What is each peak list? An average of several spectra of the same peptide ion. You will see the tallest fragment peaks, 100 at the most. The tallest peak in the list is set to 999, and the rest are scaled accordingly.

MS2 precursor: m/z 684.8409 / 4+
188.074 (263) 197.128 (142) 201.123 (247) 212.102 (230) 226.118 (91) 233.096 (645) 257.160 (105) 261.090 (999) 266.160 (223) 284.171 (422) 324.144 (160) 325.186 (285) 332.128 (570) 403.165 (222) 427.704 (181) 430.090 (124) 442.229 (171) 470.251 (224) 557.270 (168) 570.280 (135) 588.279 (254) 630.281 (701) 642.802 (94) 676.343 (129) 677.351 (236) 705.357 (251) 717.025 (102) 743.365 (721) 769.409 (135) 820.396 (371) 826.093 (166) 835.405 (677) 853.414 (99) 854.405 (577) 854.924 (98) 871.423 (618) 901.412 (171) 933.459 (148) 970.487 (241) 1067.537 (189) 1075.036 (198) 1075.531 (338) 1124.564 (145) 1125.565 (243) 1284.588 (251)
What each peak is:
284.171	y2+ +HK
470.251	y3+ +W
630.281	y4+ +C[+57.0215]
743.365	y5+ +I
871.423	y6+ +Q
970.487	y7+ +V
1067.537	y8+ +P
1124.564	y9+ +G
1284.588	y10+ +C[+57.0215]
642.802	y10++
1075.036	y18++
717.025	y18+++
826.093	y22+++
261.090	b2+ +ME
332.128	b3+ +A
403.165	b4+ +A
588.279	b6+ +GK
901.412	b9+ +PTN[+0.9840]
677.351	b13++
835.405	b16++ +VC[+57.0215]G
557.270	b16+++
933.459	b18++ +PV
266.160	y2-H2O+
427.704	y6-NH3++
233.096	a2+
197.128	int PV
212.102	int PN
257.160	int AGK
324.144	int WH
325.186	int PNL
442.229	int KPTN[+0.9840]
1075.531	y18++ M+1
Interpretation: MEAAGKPTN[+0.9840]KPNLVC[+57.0215]GPVQIC[+57.0215]WHK
ID confidence: more likely than not
Lower-ranked matches: MEAAGKPTNKPN[+0.9840]LVC[+57.0215]GPVQIC[+57.0215]WHK (less likely)
The site of the modification is ambiguous.

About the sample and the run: The material is from Escherichia coli. Fragmented by HCD.